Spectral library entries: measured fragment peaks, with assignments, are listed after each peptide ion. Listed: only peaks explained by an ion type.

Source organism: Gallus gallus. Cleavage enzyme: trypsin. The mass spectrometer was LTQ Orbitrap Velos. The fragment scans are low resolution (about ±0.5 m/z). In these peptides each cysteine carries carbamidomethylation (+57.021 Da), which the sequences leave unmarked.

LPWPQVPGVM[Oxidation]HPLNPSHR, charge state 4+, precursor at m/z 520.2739
397.25 206 b3
453.52 9145 y12 3+
496.28 411 y4
622.36 2226 b5
623.46 1171 b5 isotope
679.83 9999 y12 2+
721.48 1772 b6
722.53 785 b6 isotope
Confidence: 98%

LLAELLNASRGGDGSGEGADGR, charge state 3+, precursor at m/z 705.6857
598.42 2267 b12 2+
656.17 2771 b13 2+
661.29 4387 y7
728.08 4270 b15 2+
731.98 3933 y16 2+
748.46 1711 y8
788.64 5307 y17 2+
805.10 3420 y9
821.17 3364 b17 2+
838.34 3154 b8
844.97 3176 y18 2+
885.35 4548 b19 2+
945.35 9999 y20 2+
Confidence: 99%

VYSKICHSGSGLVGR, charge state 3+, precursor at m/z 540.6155
235.23 1675 a2
263.17 601 b2
435.55 1003 y9 2+
507.82 2563 b9-H2O 2+ or y14 3+
571.81 1072 y11 2+
636.02 903 y12 2+
645.49 1822 y7 or b12 2+
670.68 3376 y13-H2O 2+
679.62 9999 y13 2+
732.47 1271 y8
761.05 1649 y14 2+
Confidence: 99%

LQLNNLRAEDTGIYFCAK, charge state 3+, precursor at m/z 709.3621
242.03 506 b2
378.18 283 y3
525.24 335 y4
665.73 801 y17-H2O 3+
858.41 727 y7
886.75 2350 y15 2+
943.38 9999 y16 2+
959.53 476 y8
Confidence: 99%

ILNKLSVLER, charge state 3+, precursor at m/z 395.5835
199.11 1191 a2
227.05 962 b2
304.07 574 y2
417.20 1136 y3
479.97 9999 y8 2+
536.57 4038 y9 2+
603.42 333 y5
Confidence: 99%